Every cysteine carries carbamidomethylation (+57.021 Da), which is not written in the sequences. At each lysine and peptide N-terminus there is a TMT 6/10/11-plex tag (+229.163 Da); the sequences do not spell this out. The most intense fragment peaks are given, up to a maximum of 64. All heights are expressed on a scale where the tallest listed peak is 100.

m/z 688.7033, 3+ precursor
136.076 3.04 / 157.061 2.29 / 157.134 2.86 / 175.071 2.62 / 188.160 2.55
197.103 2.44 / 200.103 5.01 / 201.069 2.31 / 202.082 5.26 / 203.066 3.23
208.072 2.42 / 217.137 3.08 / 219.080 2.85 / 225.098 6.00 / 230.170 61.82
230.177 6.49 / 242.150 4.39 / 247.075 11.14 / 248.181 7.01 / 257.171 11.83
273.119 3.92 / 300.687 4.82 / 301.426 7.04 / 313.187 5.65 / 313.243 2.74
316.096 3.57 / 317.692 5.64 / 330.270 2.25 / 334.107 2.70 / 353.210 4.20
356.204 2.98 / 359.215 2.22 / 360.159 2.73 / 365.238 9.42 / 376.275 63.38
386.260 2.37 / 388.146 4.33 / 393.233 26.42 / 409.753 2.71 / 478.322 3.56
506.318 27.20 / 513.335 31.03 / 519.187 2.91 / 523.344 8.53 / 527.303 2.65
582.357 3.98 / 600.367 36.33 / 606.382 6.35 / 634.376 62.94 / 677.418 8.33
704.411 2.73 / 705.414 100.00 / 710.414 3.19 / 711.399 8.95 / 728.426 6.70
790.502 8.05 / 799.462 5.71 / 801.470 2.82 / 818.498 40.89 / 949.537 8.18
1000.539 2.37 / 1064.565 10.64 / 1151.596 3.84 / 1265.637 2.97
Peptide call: YLQAIMDSNAQSHK [near certain, 99%]
Formula: C84[13C]8H148N22[15N]2O27S; Calculated mass: 2063.0876 Da; Precursor error: +0.2 ppm; Matched intensity: 89%; Bond coverage: 13 of 13; Protein match: Phosphatidylinositol-3,5-bisphosphate 3-phosphatase MTMR2 (Mtmr2, Q9Z2D1); Protein positions: 302-315; Neutral mass: 2063.088 Da; Order not shown by the fragments: none
Assigned peaks:
ion	m/z
immonium Y	136.076
int DS-CO	175.071
int SH-CO	197.103
int QA	200.103
int SN	202.082
int DS	203.066
int MD-CO	219.080
int SH	225.098
whole tag	230.170
int LQ	242.150
int MD	247.075
y2++	257.171
int SNA	273.119
y3++	300.687
int LQA	313.187
int MDS-H2O	316.096
int MDS	334.107
y4-NH3++	356.204
int IMD	360.159
a1+	365.238
y1+	376.275
int DSNA	388.146
b1+	393.233
a2+	478.322
b2+	506.318
y2+	513.335
y3-H2O+	582.357
y3+	600.367
a3+	606.382
b3+	634.376
a4+	677.418
b4+	705.414
y4-H2O+	710.414
y4-NH3+	711.399
y4+	728.426
a5+	790.502
y5+	799.462
b5-NH3+	801.470
b5+	818.498
b6+	949.537
y7+	1000.539
b7+	1064.565
b8+	1151.596
b9+	1265.637

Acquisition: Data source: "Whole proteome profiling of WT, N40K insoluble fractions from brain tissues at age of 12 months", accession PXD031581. The sample derives from Mus musculus. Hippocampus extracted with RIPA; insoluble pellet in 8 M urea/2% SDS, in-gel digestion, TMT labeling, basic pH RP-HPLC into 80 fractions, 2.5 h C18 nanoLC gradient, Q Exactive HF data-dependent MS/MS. Conditions of this sample: run type: fraction series; material: hippocampus; time: 12 months of age; extract: RIPA-insoluble fraction (8 M urea, 2% SDS); tmt mix: wild type and N40K transgenic; fraction: 25. Proteolysis: trypsin. How were the spectra acquired? On Q Exactive HF, using HCD.